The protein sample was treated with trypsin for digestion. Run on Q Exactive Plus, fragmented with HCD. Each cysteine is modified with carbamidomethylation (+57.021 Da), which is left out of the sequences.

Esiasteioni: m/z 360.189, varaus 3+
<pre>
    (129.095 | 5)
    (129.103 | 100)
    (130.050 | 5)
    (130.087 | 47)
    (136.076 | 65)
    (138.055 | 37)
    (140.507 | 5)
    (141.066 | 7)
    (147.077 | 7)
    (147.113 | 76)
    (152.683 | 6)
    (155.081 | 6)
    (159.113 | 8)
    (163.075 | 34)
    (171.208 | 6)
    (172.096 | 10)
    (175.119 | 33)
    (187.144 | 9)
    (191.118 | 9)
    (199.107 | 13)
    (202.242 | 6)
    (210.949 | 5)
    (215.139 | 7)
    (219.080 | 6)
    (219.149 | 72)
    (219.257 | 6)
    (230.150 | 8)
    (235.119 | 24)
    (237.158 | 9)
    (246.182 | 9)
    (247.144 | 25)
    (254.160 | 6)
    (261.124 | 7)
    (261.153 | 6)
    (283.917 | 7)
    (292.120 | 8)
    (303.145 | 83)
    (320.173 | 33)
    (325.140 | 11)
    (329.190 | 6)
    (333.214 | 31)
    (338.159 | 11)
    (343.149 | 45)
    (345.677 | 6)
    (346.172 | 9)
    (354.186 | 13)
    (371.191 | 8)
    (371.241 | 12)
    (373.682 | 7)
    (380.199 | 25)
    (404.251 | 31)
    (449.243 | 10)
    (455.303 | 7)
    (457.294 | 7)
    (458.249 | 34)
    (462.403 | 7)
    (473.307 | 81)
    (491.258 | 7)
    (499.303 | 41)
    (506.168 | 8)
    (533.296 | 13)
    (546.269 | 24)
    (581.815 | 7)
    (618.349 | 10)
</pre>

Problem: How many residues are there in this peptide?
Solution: Peptide length = 9 residues.

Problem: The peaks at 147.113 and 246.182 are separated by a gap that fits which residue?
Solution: The step is 99.069; valine (V) has residue mass 99.068 and matches it.

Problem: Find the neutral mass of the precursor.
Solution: Mass (neutral) 1077.545 Da, computed as (m/z − 1.00728) × 3.

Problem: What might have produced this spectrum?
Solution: YRPEEASVK
Estimated confidence: very high, 99%
Alternatives: none

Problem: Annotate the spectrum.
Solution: 147.11 (y1); 246.18 (y2); 333.21 (y3); 404.25 (y4); 533.30 (y5); 380.20 (y7(2+)); 458.25 (y8(2+)); 320.17 (b2); 546.27 (b4); 338.16 (b5(2+)); 373.68 (b6(2+)); 129.10 (y1-H2O); 130.09 (y1-NH3); 371.19 (y7-H2O(2+)); 449.24 (y8-H2O(2+)); 303.15 (b2-NH3); 354.19 (prec-H2O(3+)); 254.16 (internal-RP); 136.08 (immonium Y)

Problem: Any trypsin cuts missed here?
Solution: No site was missed.

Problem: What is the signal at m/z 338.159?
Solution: Peak at m/z 338.159, assigned b5(2+): the first 5 residues (YRPEE), charge 2+.

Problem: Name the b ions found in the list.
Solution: b2, b4, b5 and b6.